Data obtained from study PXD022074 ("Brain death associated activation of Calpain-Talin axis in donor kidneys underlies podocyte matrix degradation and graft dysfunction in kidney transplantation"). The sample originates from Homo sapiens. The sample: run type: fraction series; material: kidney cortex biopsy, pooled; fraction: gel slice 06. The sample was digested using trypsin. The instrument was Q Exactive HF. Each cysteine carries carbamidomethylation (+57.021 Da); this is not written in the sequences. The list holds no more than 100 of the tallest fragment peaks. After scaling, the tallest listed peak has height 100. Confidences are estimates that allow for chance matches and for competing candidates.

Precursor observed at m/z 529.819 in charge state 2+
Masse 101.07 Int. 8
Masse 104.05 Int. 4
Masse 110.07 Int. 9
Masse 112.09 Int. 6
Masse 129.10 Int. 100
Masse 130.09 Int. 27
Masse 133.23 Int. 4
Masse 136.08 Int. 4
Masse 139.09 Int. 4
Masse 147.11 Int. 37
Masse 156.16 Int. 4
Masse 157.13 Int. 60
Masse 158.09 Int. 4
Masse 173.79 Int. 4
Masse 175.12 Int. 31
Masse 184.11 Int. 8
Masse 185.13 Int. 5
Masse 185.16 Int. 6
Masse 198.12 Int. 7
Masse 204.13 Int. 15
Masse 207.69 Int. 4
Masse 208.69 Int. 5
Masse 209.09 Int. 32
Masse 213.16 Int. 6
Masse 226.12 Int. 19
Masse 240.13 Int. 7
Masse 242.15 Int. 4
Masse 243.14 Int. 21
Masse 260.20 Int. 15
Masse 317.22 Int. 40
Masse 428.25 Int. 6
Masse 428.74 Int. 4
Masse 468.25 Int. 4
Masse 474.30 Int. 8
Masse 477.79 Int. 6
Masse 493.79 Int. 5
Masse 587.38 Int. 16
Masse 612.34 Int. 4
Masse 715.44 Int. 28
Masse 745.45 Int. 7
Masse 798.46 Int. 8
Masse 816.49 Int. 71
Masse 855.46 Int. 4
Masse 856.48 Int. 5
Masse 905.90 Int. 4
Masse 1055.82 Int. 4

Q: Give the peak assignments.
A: {"175.12": "y1", "474.30": "y4", "587.38": "y5", "715.44": "y6", "816.49": "y7", "243.14": "b2", "158.09": "y1-17", "226.12": "b2-17", "101.07": "immonium Q", "112.09": "immonium R-17"}

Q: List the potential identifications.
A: NKTQISLVR - 0.99

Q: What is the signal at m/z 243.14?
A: What appears at m/z 243.14 is b2, namely the first 2 residues (NK), charge 1+.